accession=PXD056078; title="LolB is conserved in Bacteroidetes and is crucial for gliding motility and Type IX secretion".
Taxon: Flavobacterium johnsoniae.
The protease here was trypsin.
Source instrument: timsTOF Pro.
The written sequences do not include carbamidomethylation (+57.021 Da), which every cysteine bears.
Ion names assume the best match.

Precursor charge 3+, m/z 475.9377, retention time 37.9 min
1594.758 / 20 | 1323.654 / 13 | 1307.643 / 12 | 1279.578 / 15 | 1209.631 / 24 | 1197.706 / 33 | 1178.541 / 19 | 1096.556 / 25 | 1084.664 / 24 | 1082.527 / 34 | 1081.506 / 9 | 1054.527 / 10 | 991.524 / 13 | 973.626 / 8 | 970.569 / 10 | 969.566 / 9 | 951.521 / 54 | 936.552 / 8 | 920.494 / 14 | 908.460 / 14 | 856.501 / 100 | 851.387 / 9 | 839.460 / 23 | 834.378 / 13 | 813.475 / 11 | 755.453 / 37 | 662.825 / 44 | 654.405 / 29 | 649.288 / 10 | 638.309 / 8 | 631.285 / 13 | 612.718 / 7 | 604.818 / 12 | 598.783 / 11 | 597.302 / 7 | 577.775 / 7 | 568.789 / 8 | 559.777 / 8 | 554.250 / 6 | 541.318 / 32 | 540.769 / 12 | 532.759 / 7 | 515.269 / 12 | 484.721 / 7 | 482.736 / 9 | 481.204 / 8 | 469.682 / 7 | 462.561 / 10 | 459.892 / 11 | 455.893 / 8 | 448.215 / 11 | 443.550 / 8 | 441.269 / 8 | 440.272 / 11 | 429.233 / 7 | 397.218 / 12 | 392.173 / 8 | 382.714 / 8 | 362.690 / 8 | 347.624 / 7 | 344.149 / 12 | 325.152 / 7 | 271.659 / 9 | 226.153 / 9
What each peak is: 440.272 -> y3 +HKR, 541.318 -> y4 +T, 654.405 -> y5 +I, 755.453 -> y6 +T, 856.501 -> y7 +T, 969.566 -> y8 +L, 1197.706 -> y10 +DI, 344.149 -> b3 +DID, 839.460 -> y7-NH3, 970.569 -> y8 13C
Match: DIDILTTITHKR
Assignment confidence: 99%
Modified residues: none | Formula: C62H108N18O20 | Calculated mass: 1424.7987 Da | Intensity explained: 30% | Cleavages seen: 8 of 11 | Precursor neutral mass: 1424.791 Da